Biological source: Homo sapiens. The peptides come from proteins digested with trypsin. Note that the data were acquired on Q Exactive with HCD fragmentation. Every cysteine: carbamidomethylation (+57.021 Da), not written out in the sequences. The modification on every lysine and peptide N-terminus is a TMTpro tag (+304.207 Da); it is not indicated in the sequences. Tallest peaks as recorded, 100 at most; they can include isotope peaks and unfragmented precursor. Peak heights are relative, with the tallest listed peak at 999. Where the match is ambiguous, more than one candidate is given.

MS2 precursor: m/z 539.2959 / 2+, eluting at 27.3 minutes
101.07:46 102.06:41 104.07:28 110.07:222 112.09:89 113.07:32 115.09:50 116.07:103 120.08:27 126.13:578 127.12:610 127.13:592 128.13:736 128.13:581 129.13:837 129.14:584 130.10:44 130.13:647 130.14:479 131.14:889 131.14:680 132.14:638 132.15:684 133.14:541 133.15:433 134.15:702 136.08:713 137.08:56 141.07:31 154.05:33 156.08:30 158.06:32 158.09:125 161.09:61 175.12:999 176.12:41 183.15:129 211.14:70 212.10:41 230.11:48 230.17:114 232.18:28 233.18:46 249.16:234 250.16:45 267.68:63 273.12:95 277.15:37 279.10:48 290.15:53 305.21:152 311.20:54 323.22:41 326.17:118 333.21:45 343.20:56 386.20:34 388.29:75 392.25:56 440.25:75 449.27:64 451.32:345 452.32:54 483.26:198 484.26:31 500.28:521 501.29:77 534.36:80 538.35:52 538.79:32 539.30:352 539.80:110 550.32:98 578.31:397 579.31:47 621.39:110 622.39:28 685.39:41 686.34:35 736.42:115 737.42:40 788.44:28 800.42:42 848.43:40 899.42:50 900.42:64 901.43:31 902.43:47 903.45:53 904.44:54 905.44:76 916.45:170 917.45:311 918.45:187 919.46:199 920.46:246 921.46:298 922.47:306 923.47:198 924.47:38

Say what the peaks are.
y(1) +R (175.12), y(2) +D (290.15), y(4) +PL (500.28), y(6) +GE (686.34), b(1) +S (392.25), b(2) +G (449.27), b(3) +E (578.31), b(5) +PL (788.44), y(1)-NH3 (158.09), y(2)-NH3 (273.12), y(3)-NH3 (386.20), y(4)-NH3 (483.26), a(3) (550.32), precursor++ (539.30), int PLD (326.17), imm E (102.06), imm R-NH3 (112.09), cleaved tag (305.21), reporter ion (126.13), reporter ion (127.12), reporter ion (127.13), reporter ion (128.13), reporter ion (128.13), reporter ion (129.13), reporter ion (129.14), reporter ion (130.13), reporter ion (130.14), reporter ion (131.14), reporter ion (131.14), reporter ion (132.14), reporter ion (132.15), reporter ion (133.14), reporter ion (133.15), reporter ion (134.15), y(1) isotope (176.12), y(4)-NH3 isotope (484.26), y(4) isotope (501.29), precursor++ isotope (539.80), b(3) isotope (579.31)

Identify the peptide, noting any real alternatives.
SGEPLDR (confident)

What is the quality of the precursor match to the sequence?
Error in ppm: -1.3 (calculated m/z 539.2966).